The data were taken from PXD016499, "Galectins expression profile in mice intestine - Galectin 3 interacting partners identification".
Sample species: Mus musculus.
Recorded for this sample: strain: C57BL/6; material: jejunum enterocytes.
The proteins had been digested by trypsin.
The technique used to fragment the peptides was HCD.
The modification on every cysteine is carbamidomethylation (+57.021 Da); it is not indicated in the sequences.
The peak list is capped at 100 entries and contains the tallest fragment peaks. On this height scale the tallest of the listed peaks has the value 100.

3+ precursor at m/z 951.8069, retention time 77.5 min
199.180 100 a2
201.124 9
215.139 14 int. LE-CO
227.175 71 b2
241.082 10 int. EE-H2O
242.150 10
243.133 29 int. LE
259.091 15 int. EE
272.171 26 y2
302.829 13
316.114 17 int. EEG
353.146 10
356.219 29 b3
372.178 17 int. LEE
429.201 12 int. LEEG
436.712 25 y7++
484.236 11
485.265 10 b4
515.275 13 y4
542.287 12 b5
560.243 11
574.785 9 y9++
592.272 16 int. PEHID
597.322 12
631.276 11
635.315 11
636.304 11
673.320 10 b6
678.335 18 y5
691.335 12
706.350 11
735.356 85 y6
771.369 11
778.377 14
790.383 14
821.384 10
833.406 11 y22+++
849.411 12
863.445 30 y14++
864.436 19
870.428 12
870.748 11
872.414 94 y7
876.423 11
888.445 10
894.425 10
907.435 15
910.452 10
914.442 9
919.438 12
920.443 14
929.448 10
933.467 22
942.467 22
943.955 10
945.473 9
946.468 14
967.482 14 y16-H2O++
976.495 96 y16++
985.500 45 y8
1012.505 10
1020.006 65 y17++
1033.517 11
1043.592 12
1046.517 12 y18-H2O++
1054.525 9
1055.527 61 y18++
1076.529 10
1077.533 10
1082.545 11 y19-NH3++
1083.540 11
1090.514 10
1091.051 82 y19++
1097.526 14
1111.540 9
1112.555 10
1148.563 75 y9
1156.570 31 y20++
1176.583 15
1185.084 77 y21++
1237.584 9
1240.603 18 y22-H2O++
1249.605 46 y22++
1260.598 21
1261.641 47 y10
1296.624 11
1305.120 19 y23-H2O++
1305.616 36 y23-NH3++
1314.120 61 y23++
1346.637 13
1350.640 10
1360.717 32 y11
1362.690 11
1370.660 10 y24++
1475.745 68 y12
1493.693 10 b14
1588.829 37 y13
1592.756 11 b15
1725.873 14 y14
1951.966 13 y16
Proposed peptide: ILEEGMAASPEHIDVIYLHGYGWPR [near certain, 99%]
Mass error: +1.2 ppm
Share of listed intensity explained: 73%
Species: Mus musculus
Observed mass: 2852.399 Da
Order taken from the database: P10-E11, G22-W23, P24-R25